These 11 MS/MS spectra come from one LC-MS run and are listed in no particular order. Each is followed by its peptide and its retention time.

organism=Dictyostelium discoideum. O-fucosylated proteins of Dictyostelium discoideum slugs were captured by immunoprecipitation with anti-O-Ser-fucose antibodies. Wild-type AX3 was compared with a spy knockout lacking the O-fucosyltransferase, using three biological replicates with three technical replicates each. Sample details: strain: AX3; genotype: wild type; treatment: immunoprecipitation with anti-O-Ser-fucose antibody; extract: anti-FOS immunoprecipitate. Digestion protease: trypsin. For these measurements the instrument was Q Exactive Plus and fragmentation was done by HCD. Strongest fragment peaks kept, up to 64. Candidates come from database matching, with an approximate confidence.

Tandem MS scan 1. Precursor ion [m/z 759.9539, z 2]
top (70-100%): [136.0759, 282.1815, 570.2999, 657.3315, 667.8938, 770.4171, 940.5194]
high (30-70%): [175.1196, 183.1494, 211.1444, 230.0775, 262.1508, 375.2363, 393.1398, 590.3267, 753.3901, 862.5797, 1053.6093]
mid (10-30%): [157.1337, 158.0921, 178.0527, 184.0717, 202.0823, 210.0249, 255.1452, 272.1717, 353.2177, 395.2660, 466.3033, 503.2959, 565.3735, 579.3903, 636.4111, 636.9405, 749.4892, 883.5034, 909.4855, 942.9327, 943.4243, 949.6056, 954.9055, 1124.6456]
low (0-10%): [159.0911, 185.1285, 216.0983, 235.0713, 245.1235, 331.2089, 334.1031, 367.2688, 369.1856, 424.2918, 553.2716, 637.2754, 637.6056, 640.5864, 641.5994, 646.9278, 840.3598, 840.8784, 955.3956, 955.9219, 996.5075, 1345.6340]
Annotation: 157.13 -> a2 | 158.09 -> y1-NH3 | 175.12 -> y1 | 183.15 -> internal IP-CO | 184.07 -> internal SN-H2O | 185.13 -> b2 | 202.08 -> internal SN | 211.14 -> internal IP | 255.15 -> y2-NH3 | 272.17 -> y2 | 282.18 -> b3 | 367.27 -> a4 | 369.19 -> y3-NH3 | 395.27 -> b4 | 466.30 -> b5 | 553.27 -> y5-NH3 | 565.37 -> internal PLALGL | 570.30 -> y5 | 579.39 -> b6 | 636.41 -> b7 | 657.33 -> y6 | 667.89 -> y13++ | 749.49 -> b8 | 753.39 -> y7-NH3 | 770.42 -> y7 | 862.58 -> b9 | 883.50 -> y8 | 940.52 -> y9 | 949.61 -> b10 | 1053.61 -> y10 | 1124.65 -> y11
ID: AIPLALGLLSPSNPR
Confidence: very high, 99%
Recorded at 48.2 min

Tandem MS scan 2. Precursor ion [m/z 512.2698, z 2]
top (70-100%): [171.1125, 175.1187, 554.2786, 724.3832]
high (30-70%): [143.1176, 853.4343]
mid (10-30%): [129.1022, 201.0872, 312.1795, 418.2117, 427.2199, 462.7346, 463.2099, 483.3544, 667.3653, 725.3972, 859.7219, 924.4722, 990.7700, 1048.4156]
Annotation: 143.12 -> a2 | 171.11 -> b2 | 175.12 -> y1 | 201.09 -> internal AE | 312.18 -> y2 | 418.21 -> y8-H2O++ | 427.22 -> y8++ | 462.73 -> y9++ | 554.28 -> y5 | 667.37 -> y6 | 724.38 -> y7 | 853.43 -> y8 | 924.47 -> y9
ID: VAEGLGNAHR
Confidence: very high, 99%
Recorded at 13.6 min

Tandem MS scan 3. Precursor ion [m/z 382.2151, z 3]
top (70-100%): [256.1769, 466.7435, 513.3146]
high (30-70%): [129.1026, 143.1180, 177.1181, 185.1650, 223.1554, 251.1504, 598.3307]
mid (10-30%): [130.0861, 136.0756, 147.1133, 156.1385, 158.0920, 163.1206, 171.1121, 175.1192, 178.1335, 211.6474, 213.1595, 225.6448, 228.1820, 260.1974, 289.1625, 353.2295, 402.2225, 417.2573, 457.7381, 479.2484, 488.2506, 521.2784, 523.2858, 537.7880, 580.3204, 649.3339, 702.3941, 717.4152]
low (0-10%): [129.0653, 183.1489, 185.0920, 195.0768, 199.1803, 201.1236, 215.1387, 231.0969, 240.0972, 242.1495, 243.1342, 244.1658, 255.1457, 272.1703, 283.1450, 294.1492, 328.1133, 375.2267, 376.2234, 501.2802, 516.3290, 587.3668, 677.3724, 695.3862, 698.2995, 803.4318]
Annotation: 158.09 -> y1-NH3 | 175.12 -> y1 | 185.17 -> a2 | 213.16 -> b2 | 289.16 -> y3 | 402.22 -> y8++ | 417.26 -> y4 | 457.74 -> y9-H2O++ | 466.74 -> y9++ | 516.33 -> y5 | 523.29 -> y10++ | 587.37 -> y6 | 702.39 -> y7 | 803.43 -> y8
ID: VIETDAVKGGR
Confidence: very high, 99%
Further peaks fit a co-eluting peptide: RVPPPPTQPR, charge 3, m/z 382.22; its peaks: 256.18 -> b2 | 272.17 -> y2 | 353.23 -> b3 | 501.28 -> y4 | 598.33 -> y5 | 695.39 -> y6
Recorded at 16.1 min

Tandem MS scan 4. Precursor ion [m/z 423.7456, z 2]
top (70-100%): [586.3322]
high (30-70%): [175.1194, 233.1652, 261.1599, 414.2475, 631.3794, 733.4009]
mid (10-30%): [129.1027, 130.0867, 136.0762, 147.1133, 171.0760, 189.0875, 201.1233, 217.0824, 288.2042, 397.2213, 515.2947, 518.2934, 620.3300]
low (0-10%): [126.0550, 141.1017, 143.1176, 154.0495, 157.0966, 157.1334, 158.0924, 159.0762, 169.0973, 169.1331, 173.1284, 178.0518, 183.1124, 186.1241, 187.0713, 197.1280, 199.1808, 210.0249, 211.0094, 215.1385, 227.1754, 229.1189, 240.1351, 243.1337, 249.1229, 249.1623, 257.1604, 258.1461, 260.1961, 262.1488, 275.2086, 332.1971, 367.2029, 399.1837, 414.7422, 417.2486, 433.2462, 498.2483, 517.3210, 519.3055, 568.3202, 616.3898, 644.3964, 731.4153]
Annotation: 141.10 -> internal PA-CO | 158.09 -> y1-NH3 | 169.10 -> internal PA | 175.12 -> y1 | 233.17 -> a2 | 240.14 -> internal PAA | 261.16 -> b2 | 332.20 -> b3 | 367.20 -> y7++ | 397.22 -> y4-NH3 | 414.25 -> y4 | 414.74 -> p-H2O++ | 433.25 -> b4 | 515.29 -> y5 | 568.32 -> y6-H2O | 586.33 -> y6 | 733.40 -> y7
ID: IFATPAAR
Confidence: very high, 99%
Recorded at 22.8 min

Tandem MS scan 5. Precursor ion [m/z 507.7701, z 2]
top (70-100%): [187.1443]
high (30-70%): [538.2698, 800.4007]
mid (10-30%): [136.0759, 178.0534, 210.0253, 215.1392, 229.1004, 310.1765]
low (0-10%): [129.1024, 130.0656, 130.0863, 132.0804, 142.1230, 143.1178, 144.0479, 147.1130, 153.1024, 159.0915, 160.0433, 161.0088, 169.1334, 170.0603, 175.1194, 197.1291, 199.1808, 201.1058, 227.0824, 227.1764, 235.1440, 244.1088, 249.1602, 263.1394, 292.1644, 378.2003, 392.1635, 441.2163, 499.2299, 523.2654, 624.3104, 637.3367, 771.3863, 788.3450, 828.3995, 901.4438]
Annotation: 129.10 -> y1-H2O | 130.09 -> y1-NH3 | 136.08 -> Y immonium | 147.11 -> y1 | 187.14 -> a2 | 197.13 -> b2-H2O | 201.11 -> internal PM-CO | 215.14 -> b2 | 229.10 -> internal PM | 235.14 -> internal YV-CO | 263.14 -> internal YV | 292.16 -> y2-H2O | 310.18 -> y2 | 378.20 -> b3 | 392.16 -> internal PMY | 441.22 -> y3 | 538.27 -> y4 | 637.34 -> y5 | 800.40 -> y6
ID: TIYVPMYK
Confidence: very high, 99%
Recorded at 33.0 min

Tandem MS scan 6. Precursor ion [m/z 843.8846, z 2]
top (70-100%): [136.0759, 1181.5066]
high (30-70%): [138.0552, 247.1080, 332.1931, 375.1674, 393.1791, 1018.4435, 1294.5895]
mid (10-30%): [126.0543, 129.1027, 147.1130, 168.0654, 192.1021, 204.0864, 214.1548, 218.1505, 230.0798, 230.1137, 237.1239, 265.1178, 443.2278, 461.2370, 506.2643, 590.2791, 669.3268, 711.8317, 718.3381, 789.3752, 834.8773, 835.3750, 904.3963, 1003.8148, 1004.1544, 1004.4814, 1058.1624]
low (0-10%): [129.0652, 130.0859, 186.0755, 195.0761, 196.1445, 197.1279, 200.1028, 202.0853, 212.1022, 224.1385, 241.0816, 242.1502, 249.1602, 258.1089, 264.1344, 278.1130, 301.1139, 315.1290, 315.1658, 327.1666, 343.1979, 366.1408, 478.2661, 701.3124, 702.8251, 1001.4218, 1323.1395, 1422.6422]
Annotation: 129.10 -> y1-H2O | 130.09 -> y1-NH3 | 136.08 -> Y immonium | 147.11 -> y1 | 200.10 -> internal AQ | 212.10 -> internal TQ-H2O | 214.15 -> internal QL-CO | 218.15 -> y2 | 230.08 -> internal ND | 230.11 -> internal TQ | 237.12 -> a2 | 242.15 -> internal QL | 247.11 -> b2-H2O | 258.11 -> internal QE | 265.12 -> b2 | 278.11 -> internal YN | 301.11 -> internal NDA | 315.13 -> internal DAQ | 315.17 -> y3-NH3 | 332.19 -> y3 | 343.20 -> internal TQL | 375.17 -> b3-H2O | 393.18 -> b3 | 443.23 -> y4-H2O | 461.24 -> y4 | 478.27 -> a4 | 506.26 -> b4 | 590.28 -> y5 | 669.33 -> b5 | 701.31 -> y6-NH3 | 702.83 -> y12-H2O++ | 711.83 -> y12++ | 718.34 -> y6 | 789.38 -> y7 | 834.88 -> p-H2O++ | 835.38 -> p-NH3++ | 904.40 -> y8 | 1001.42 -> y9-NH3 | 1018.44 -> y9 | 1181.51 -> y10 | 1294.59 -> y11 | 1422.64 -> y12
ID: YTQLYNDAQEENAK
Confidence: very high, 99%
Recorded at 24.1 min

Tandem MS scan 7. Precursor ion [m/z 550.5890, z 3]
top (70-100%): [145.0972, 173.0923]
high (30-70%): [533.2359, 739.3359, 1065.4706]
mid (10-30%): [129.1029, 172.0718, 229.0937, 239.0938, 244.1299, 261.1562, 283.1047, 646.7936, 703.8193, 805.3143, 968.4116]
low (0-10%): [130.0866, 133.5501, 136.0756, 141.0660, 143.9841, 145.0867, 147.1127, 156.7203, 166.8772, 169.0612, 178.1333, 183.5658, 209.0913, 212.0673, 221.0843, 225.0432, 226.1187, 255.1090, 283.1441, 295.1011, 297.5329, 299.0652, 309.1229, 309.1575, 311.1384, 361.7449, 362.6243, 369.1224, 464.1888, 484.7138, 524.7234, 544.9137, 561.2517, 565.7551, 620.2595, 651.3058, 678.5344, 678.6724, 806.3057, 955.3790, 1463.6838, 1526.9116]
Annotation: 129.10 -> y1-H2O | 130.09 -> y1-NH3 | 145.10 -> a2 | 147.11 -> y1 | 172.07 -> internal NG | 173.09 -> b2 | 226.12 -> b3-H2O | 229.09 -> internal NGG | 244.13 -> b3 | 261.16 -> y2 | 309.16 -> internal PPN | 464.19 -> internal PNHD | 484.71 -> y8++ | 524.72 -> y9-NH3++ | 533.24 -> y9++ | 544.91 -> p-NH3+++ | 620.26 -> y5 | 646.79 -> y12++ | 703.82 -> y13++ | 739.34 -> y14++ | 968.41 -> y8 | 1065.47 -> y9
ID: TAANGGLPPNHDEDNK
Confidence: very high, 99%
Recorded at 14.2 min

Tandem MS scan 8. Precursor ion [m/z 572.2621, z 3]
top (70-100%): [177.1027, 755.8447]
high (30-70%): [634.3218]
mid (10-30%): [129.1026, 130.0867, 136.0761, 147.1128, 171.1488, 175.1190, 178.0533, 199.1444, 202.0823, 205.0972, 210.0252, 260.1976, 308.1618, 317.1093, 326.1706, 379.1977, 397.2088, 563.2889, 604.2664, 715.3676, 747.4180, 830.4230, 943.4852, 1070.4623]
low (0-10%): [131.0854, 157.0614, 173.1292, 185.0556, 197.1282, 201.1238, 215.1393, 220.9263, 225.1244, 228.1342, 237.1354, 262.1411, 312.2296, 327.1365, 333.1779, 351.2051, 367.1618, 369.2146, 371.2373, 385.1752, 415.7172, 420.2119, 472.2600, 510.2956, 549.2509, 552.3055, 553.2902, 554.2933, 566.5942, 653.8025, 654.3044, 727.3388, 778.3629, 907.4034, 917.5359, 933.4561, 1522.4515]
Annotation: 129.10 -> y1-H2O | 130.09 -> y1-NH3 | 136.08 -> Y immonium | 147.11 -> y1 | 177.10 -> a2 | 205.10 -> b2 | 237.14 -> internal VH | 262.14 -> y2 | 333.18 -> y3 | 420.21 -> y4 | 549.25 -> y5 | 566.59 -> p-NH3+++ | 604.27 -> y10++ | 653.80 -> y11++ | 654.30 -> y11++ M+1 | 727.34 -> y12++ | 755.84 -> y13++ | 778.36 -> y7 | 907.40 -> y8 | 1070.46 -> y9
ID: GFGFVHYETQESADK
Confidence: very high, 99%
Further peaks fit a co-eluting peptide: SNDIYYEIK, charge 2, m/z 572.78; its peaks: 202.08 -> b2 | 260.20 -> y2 | 317.11 -> b3 | 552.31 -> y4 | 715.37 -> y5 | 943.49 -> y7
Recorded at 30.0 min

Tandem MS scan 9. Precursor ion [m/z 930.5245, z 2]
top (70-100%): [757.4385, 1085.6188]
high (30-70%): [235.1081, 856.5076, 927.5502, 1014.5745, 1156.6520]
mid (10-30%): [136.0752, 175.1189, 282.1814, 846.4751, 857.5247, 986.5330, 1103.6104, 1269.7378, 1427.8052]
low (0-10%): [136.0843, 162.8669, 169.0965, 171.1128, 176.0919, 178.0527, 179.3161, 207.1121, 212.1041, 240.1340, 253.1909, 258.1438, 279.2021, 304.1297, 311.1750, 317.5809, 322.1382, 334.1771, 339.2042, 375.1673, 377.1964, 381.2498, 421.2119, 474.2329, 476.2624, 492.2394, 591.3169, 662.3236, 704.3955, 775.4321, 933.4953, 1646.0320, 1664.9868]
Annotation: 136.08 -> Y immonium | 169.10 -> internal PA | 171.11 -> internal AV | 175.12 -> y1 | 207.11 -> a2 | 235.11 -> b2 | 240.13 -> internal VSA-H2O | 258.14 -> internal VSA | 282.18 -> internal PAL | 334.18 -> b3 | 339.20 -> internal AVPA | 377.20 -> y3 | 381.25 -> internal VPAL | 476.26 -> y4 | 591.32 -> b6 | 704.40 -> b7 | 757.44 -> y7 | 775.43 -> b8 | 846.48 -> b9 | 856.51 -> y8 | 927.55 -> y9 | 933.50 -> b10 | 986.53 -> b11-H2O | 1014.57 -> y10 | 1085.62 -> y11 | 1103.61 -> b12 | 1156.65 -> y12 | 1269.74 -> y13 | 1427.81 -> y15
ID: YAVVSALAASAVPALVMAR
Confidence: very high, 99%
Recorded at 52.9 min

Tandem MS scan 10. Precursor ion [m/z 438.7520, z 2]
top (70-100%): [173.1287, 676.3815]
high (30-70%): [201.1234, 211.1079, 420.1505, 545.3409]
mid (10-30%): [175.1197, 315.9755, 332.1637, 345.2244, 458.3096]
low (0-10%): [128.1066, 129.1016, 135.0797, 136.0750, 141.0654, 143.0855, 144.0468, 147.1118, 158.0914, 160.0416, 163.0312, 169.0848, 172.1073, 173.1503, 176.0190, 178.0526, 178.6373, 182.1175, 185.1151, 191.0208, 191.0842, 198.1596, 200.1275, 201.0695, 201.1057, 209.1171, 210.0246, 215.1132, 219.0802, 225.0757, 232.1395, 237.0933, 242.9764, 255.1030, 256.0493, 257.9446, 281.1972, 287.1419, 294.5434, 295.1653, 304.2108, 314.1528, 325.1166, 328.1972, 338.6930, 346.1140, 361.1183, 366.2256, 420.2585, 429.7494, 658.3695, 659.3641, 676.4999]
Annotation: 158.09 -> y1-NH3 | 173.13 -> a2 | 175.12 -> y1 | 191.08 -> internal MS-CO | 201.07 -> internal MS-H2O | 201.12 -> b2 | 215.11 -> y2-NH3 | 219.08 -> internal MS | 232.14 -> y2 | 314.15 -> b3-H2O | 328.20 -> y3-NH3 | 332.16 -> b3 | 338.69 -> y6++ | 345.22 -> y3 | 429.75 -> p-H2O++ | 458.31 -> y4 | 545.34 -> y5 | 658.37 -> y6-H2O | 676.38 -> y6
ID: SLMSLLGR
Confidence: very high, 99%
Recorded at 41.4 min

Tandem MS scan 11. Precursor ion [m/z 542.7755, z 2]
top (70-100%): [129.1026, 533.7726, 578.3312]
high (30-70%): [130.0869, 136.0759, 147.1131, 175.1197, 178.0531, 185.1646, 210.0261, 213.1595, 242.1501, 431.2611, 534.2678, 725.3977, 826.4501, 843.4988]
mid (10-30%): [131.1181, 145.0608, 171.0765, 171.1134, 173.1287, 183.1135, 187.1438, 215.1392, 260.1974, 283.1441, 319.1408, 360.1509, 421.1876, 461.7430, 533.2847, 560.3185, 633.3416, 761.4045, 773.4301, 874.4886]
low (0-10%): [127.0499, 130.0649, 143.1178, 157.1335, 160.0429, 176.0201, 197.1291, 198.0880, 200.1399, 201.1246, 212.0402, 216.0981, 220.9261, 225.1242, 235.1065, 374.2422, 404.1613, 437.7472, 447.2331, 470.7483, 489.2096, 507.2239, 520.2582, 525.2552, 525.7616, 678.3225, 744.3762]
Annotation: 127.05 -> b2-H2O | 129.10 -> y1-H2O | 130.09 -> y1-NH3 | 145.06 -> b2 | 147.11 -> y1 | 198.09 -> internal NT-H2O | 216.10 -> internal NT | 260.20 -> y2 | 319.14 -> internal FGN | 360.15 -> b4 | 374.24 -> y3 | 431.26 -> y4 | 461.74 -> y8-H2O++ | 470.75 -> y8++ | 489.21 -> b5-H2O | 507.22 -> b5 | 533.77 -> p-H2O++ | 534.27 -> p-NH3++ | 578.33 -> y5 | 725.40 -> y6 | 826.45 -> y7
ID: GSNTFFGNLK
Confidence: very high, 99%
Recorded at 33.4 min